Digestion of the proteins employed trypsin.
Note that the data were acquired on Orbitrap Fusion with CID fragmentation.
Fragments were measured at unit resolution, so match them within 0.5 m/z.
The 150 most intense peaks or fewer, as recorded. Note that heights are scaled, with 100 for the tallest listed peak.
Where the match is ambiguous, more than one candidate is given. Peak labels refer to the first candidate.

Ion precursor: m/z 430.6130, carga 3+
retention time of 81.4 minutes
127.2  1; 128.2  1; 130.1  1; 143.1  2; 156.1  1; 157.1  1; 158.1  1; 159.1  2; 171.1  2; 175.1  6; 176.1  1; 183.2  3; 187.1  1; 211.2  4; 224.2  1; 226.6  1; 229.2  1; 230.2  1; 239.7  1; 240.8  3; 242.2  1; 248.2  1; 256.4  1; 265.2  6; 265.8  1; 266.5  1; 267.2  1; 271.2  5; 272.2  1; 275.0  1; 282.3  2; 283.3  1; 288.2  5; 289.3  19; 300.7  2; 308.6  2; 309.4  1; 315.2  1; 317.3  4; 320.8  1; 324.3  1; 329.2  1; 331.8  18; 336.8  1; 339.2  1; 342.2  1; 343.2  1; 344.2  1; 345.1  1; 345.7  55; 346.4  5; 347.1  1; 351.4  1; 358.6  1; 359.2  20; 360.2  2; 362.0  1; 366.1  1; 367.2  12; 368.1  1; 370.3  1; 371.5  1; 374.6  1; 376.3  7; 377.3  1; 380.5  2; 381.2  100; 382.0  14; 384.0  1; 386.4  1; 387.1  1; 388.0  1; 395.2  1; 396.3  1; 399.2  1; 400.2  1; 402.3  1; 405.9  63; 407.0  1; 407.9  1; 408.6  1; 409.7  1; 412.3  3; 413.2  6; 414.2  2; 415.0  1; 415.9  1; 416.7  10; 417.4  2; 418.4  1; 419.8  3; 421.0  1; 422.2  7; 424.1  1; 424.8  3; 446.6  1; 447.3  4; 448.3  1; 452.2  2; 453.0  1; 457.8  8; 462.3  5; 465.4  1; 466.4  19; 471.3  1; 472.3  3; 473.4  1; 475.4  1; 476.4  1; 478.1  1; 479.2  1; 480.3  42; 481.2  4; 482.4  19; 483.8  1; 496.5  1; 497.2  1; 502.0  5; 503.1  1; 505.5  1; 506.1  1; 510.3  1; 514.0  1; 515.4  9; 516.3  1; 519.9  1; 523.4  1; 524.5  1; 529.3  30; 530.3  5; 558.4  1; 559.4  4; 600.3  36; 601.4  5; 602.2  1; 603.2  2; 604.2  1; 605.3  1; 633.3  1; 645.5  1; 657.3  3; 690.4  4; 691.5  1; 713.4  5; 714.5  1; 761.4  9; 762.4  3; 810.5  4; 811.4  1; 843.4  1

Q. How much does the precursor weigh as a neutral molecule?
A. That works out to 1288.817 Da: (m/z − 1.00728) × 3.

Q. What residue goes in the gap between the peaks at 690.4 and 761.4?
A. The gap is 71.0, which matches alanine (A), residue mass 71.0.

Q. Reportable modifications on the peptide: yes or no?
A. Yes, it carries a TMT 6/10/11-plex tag on the N-terminus.

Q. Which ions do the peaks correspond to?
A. 175.1 (y1) | 240.8 (b2++) | 265.2 (y5++) | 288.2 (y2) | 289.3 (b3++) | 345.7 (b4++) | 359.2 (y3) | 360.2 (y3 isotope) | 367.2 (b1) | 368.1 (b1 isotope) | 381.2 (b5++) | 405.9 (y8++) | 412.3 (y4-H2O) | 413.2 (y4-NH3) | 414.2 (y4-NH3 isotope) | 466.4 (b7++) | 480.3 (b2) | 481.2 (b2 isotope) | 502.0 (b8++) | 529.3 (y5) | 530.3 (y5 isotope) | 559.4 (b3-H2O) | 600.3 (y6) | 601.4 (y6 isotope) | 690.4 (b4) | 691.5 (b4 isotope) | 713.4 (y7) | 714.5 (y7 isotope) | 761.4 (b5) | 762.4 (b5 isotope) | 810.5 (y8) | 811.4 (y8 isotope)

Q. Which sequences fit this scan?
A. (+229.16)-HLPLAVAAIR - confident, 99%

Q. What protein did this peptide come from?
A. tRNA-splicing endonuclease positive effector (PAPYR_10549, A0ABQ8U5S2), residues 3113 to 3122.

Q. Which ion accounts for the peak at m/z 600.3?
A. m/z 600.3 is assigned as y6, that is, the last 6 residues (AVAAIR), charge 1+.